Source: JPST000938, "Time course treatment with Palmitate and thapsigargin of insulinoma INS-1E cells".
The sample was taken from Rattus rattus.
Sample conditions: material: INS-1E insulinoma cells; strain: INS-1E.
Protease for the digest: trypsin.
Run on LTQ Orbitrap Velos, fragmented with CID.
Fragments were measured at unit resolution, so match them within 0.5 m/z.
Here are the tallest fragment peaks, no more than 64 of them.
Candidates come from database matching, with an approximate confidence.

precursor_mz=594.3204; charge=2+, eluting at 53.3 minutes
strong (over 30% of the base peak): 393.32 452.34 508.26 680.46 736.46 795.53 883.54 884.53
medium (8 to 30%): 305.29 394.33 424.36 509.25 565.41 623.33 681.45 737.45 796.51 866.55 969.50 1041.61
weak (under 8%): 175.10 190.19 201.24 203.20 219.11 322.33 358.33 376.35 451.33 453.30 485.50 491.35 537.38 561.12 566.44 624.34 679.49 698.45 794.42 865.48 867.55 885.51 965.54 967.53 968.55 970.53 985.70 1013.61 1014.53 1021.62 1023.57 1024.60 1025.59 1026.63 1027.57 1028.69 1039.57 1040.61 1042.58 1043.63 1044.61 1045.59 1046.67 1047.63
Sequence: [+304.2054]-FLDDAFR, probability 0.99
Formula: C48[13C]7H82N13[15N]O15; Calculated monoisotopic mass: 1186.6289 Da; Mass error: -2.3 ppm; Intensity explained: 66%
Peak assignments:
mz,ion
175.10,y1
322.33,y2
393.32,y3
508.26,y4
623.33,y5
736.46,y6
452.34,b1
565.41,b2
680.46,b3
795.53,b4
866.55,b5
1013.61,b6
305.29,y2-NH3
376.35,y3-NH3
491.35,y4-NH3
424.36,a1
537.38,a2
394.33,y3 iso1
453.30,b1 iso1
509.25,y4 iso1
566.44,b2 iso1
624.34,y5 iso1
681.45,b3 iso1
737.45,y6 iso1
796.51,b4 iso1
867.55,b5 iso1